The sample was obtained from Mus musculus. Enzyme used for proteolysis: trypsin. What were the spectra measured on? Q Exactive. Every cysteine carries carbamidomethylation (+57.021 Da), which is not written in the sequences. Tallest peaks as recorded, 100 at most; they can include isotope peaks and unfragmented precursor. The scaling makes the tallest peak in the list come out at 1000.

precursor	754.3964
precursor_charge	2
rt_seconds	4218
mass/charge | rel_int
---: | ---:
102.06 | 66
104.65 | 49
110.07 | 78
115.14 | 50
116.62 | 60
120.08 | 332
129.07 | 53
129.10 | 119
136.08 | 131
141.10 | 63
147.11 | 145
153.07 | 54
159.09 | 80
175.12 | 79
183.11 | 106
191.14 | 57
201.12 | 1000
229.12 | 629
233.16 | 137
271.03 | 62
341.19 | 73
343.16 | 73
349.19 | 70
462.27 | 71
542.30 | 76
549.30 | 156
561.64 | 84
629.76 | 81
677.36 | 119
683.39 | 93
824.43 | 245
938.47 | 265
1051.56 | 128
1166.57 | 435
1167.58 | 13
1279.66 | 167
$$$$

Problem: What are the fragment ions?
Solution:
y1 +K	147.11
y3 +AM	349.19
y4 +L	462.27
y5 +S	549.30
y6 +Q	677.36
y7 +F	824.43
y8 +N	938.47
y9 +L	1051.56
y10 +D	1166.57
y11 +L	1279.66
b2 +DL	229.12
y1-H2O	129.10
a2	201.12
DLN internal	343.16
F immonium	120.08
y10 13C	1167.58

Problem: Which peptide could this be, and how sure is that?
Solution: DLLDLNFQSLAMK
Probability correct: 99%

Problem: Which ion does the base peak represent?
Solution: m/z 201.12 is assigned as a2, that is, the first 2 residues (DL), charge 1+, minus CO.

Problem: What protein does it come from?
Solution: RelA-associated inhibitor (Ppp1r13l, Q5I1X5), residues 11 to 23.